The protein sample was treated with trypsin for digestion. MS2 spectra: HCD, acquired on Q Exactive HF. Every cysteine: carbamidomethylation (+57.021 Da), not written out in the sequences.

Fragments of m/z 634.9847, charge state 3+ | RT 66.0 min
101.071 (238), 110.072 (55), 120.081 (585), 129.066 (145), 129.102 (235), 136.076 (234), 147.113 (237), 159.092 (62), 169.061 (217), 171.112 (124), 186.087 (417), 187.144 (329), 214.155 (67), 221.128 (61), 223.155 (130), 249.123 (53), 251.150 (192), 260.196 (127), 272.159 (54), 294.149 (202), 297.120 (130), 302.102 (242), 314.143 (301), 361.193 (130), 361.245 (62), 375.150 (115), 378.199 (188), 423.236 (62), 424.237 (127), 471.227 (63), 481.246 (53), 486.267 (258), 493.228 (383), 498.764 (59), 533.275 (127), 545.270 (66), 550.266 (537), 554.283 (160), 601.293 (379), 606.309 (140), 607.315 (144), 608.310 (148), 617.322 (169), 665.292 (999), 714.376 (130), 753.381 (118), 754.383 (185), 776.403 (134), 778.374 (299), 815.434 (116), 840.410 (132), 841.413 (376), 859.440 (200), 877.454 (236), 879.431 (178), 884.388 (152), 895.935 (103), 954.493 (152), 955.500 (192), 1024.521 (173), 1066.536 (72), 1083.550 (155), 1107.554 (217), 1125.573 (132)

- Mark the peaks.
  * 147.113 = y1 +K
* 294.149 = y2 +M(ox)
* 550.266 = y5 +GAQ
* 665.292 = y6 +D
* 778.374 = y7 +I
* 879.431 = y8 +T
* 171.112 = b2 +IG
* 272.159 = b3 +T
* 776.403 = b9
* 877.454 = b10 +T
* 1024.521 = b11 +F
* 1125.573 = b12 +T
* 129.102 = y1-H2O
* 486.267 = y5-CH4SO
* 601.293 = y6-CH4SO
* 714.376 = y7-CH4SO
* 859.440 = b10-H2O
* 1107.554 = b12-H2O
* 554.283 = b12-H2O²⁺
* 101.071 = imm Q
* 110.072 = imm H
* 120.081 = imm F

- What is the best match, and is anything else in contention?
  IGTAPHGAATFTIDGAQM(ox)K (almost certain, 99%)

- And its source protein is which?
  Uncharacterized protein (BSQ50_11785, A0A3S6QYU3, Liquorilactobacillus nagelii), residues 17 to 35.

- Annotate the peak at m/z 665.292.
  The ion y6 accounts for m/z 665.292: the last 6 residues (DGAQMK), charge 1+.

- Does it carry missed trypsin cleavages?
  Count: 0.

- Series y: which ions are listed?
  y1, y2, y5, y6, y7 and y8.